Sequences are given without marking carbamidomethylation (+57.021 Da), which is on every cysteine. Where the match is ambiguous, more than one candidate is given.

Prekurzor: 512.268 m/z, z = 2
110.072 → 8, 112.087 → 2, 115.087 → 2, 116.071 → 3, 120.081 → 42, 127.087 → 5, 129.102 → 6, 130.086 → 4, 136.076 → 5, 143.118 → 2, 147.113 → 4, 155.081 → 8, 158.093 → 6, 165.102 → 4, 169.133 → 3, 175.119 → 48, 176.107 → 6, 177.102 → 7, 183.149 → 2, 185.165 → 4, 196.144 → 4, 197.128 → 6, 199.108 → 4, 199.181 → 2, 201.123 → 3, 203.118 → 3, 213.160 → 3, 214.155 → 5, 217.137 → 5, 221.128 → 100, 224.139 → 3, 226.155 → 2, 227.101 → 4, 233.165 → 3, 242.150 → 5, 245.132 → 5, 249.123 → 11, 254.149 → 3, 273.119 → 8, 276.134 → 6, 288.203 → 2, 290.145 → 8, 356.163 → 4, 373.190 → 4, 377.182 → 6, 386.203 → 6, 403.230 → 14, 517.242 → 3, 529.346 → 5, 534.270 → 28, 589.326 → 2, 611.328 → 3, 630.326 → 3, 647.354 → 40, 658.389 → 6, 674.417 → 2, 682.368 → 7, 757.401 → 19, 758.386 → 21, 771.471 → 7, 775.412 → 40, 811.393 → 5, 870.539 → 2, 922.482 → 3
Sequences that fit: {"TFQLMLDR": "firm"}
Mods: none | Chemical formula: C45H74N12O13S | Calculated monoisotopic mass: 1022.5219 Da | Backbone bonds with an ion: 7 of 7 | Precursor neutral mass: 1022.521 Da | Order taken from the database: none
Peak labels:
- 221.128: a_2
- 175.119: y_1
- 120.081: imm(F)
- 775.412: y_6
- 647.354: y_5
- 534.270: y_4
- 758.386: y_6-NH3
- 757.401: y_6-H2O
- 403.230: y_3
- 249.123: b_2
- 290.145: y_2
- 273.119: y_2-NH3
- 158.093: y_1-NH3
- 276.134: internal-FQ
- 386.203: y_3-NH3
- 377.182: b_3
- 214.155: internal-QL-CO
- 245.132: internal-LM
- 217.137: internal-LM-CO
- 242.150: internal-QL
- 373.190: internal-QLM
- 630.326: y_5-NH3
- 517.242: y_4-NH3
- 922.482: y_7
- 112.087: imm(R-NH3)

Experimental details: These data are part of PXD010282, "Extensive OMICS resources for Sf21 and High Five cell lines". Species in the dataset: Spodoptera frugiperda and Trichoplusia ni. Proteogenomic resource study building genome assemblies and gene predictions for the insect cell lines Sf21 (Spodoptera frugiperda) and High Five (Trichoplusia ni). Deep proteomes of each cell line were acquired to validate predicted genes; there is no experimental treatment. Sample conditions: strain: Sf21; material: cells; extract: tryptic peptides, high pH reversed-phase prefractionated; method: MaxQuant Andromeda peak list, HCD FTMS. Cleavage enzyme: trypsin. Fragments with a clear isotope pattern were recalculated as singly charged ions.